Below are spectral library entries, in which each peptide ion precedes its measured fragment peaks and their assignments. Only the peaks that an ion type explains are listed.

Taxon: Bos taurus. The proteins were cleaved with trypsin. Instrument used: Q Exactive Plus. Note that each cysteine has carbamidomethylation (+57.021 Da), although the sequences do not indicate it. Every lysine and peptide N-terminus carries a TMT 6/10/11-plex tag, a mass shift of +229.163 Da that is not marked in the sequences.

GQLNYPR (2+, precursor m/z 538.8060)
112.087 11 R-NH3 immonium
136.075 29 Y immonium
158.092 9 y1-NH3
175.119 20 y1
230.170 100 cleaved tag
255.145 26 y2-NH3
272.171 13 y2
287.191 7 b1
387.257 6 a2
415.248 20 b2
435.234 5 y3
500.337 5 a3
528.332 10 b3
642.377 32 b4
777.447 9 a5
805.435 8 b5
Conf.: 98%

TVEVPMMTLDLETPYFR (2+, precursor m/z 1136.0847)
120.081 4 F immonium
136.076 6 Y immonium
175.119 16 y1
201.105 3 int(PM-CO)
229.100 6 int(PM)
230.170 37 cleaved tag
233.127 6 int(PY-CO)
261.122 6 int(PY)
303.222 11 a1
305.160 6 y2-NH3
322.188 2 y2
330.165 3 int(TLD)
331.217 37 b1
360.141 3 int(PMM)
402.290 9 a2
408.191 2 int(PYF)
412.277 3 b2-H2O
430.285 24 b2
531.333 19 a3
559.328 100 b3
565.273 9 y4-NH3
582.302 15 y4
630.401 13 a4
658.396 45 b4
666.328 2 y5-NH3
683.351 16 y5
689.301 6 int(PMMTLD)
886.483 6 b6
925.475 27 y7
1017.532 4 b7
1040.505 3 y8
1127.082 4 parent-H2O 2+
1153.594 3 y9
1254.643 3 y10
1346.681 7 b10
1385.683 3 y11
1588.806 3 b12
1613.772 36 y13
1712.855 5 y14
1841.859 4 y15
Conf.: 99%

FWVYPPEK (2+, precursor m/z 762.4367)
120.081 33 F immonium
136.075 9 Y immonium
159.091 4 W immonium
230.170 100 cleaved tag
324.154 10 int(PPE)
349.243 12 a1
376.276 18 y1
377.238 29 b1
535.324 8 a2
563.317 29 b2
602.369 20 y3
634.391 5 a3
662.385 23 b3
699.423 55 y4
797.448 4 a4
825.445 14 b4
862.487 11 y5
Conf.: 98%

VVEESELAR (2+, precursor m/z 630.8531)
102.055 19 E immonium
112.087 12 R-NH3 immonium
157.108 3 y1-H2O
158.092 21 y1-NH3
175.119 74 y1
199.071 9 int(ES-H2O)
217.081 7 int(ES)
229.132 16 y2-NH3
230.170 100 cleaved tag
246.156 9 y2
259.092 3 int(EE)
301.243 30 a1
328.113 6 int(EES-H2O)
329.238 34 b1
330.166 4 int(SEL)
342.213 6 y3-NH3
346.125 4 int(EES)
358.159 4 int(VEE)
359.240 23 y3
428.308 17 b2
529.352 3 a3
557.353 19 b3
575.314 19 y5
621.850 5 parent-H2O 2+
658.399 5 a4
686.393 23 b4
704.354 13 y6
755.414 8 b5-H2O
773.424 17 b5
833.400 12 y7
874.472 11 a6
902.464 39 b6
932.469 26 y8
1015.553 8 b7
1086.582 5 b8
Conf.: 99%

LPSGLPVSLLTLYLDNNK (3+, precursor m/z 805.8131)
136.075 47 Y immonium
169.133 14 int(PV-CO)
173.128 10 int(SL-CO)
187.141 5 int(LT-CO)
197.128 17 int(PV)
201.123 10 int(SL)
215.137 6 int(LT)
230.169 63 cleaved tag
249.158 7 int(LY-CO)
266.149 54 int(PVS-H2O)
277.154 7 int(LY)
284.159 20 int(PVS)
343.251 16 b1
376.275 37 y1
397.242 11 int(LPVS)
490.316 12 y2
584.357 19 b4
604.367 25 y3
697.444 100 b5
719.388 31 y4
832.467 28 y5
893.558 15 b7
962.581 20 b8-H2O
980.590 21 b8
995.525 21 y6
1093.667 7 b9
Conf.: 99%

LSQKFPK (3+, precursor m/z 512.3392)
120.081 6 F immonium
230.170 100 cleaved tag
315.259 9 a1
343.254 10 b1
376.275 21 y1
430.286 4 b2
458.304 9 b4 2+
473.327 33 y2
531.836 6 b5 2+
558.343 5 b3
596.874 10 y6 2+
620.396 8 y3
Conf.: 90%